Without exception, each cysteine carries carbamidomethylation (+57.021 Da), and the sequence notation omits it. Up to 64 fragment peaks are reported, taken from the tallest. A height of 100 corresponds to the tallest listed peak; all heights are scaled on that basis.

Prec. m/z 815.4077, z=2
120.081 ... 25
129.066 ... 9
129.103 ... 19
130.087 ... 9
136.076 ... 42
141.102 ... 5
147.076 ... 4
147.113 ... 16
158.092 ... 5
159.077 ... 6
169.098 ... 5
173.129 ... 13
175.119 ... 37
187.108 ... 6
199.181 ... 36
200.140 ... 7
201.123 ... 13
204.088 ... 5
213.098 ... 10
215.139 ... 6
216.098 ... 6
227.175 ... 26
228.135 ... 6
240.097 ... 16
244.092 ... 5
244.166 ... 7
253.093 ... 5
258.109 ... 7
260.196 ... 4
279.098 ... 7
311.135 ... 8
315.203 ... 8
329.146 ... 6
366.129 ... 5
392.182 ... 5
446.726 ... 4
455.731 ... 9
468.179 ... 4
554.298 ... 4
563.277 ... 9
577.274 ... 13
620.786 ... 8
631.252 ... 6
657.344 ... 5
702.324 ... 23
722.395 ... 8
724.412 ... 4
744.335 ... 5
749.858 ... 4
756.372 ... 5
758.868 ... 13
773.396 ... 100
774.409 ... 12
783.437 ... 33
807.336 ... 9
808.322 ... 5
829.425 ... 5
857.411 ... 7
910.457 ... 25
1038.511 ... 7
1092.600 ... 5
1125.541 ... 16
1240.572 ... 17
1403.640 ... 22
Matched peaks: 175.119 [y1 +R], 577.274 [y4 +SWE], 773.396 [y6 +PV], 910.457 [y7 +H], 455.731 [y7²⁺], 1038.511 [y8 +Q], 1125.541 [y9 +S], 563.277 [y9²⁺], 1240.572 [y10 +D], 620.786 [y10²⁺], 1403.640 [y11 +Y], 702.324 [y11²⁺], 758.868 [y12²⁺ +L], 227.175 [b2 +IL], 857.411 [b7], 158.092 [y1-NH3], 756.372 [y6-NH3], 446.726 [y7-H2O²⁺], 749.858 [y12-H2O²⁺], 199.181 [a2], 829.425 [a7], 169.098 [int(VS-H2O)], 187.108 [int(VS)], 216.098 [int(SQ)], 279.098 [int(YD)], 366.129 [int(YDS)], 392.182 [int(LYD)], 136.076 [imm. Y]
Peptide: ILYDSQHPVSWER (confidence 99%)
Modifications: none
Theoretical neutral mass: 1628.7947 Da
Precursor mass error: +3.8 ppm
Matched intensity: 59%
Cleavages seen: 9 of 12
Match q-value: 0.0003
Neutral mass: 1628.801 Da

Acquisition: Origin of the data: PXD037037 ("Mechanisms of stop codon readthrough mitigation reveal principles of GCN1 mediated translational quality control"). Species listed for the study: Caenorhabditis elegans and Homo sapiens. Protein cleavage by trypsin. Fragmentation: HCD; instrument: Q Exactive HF.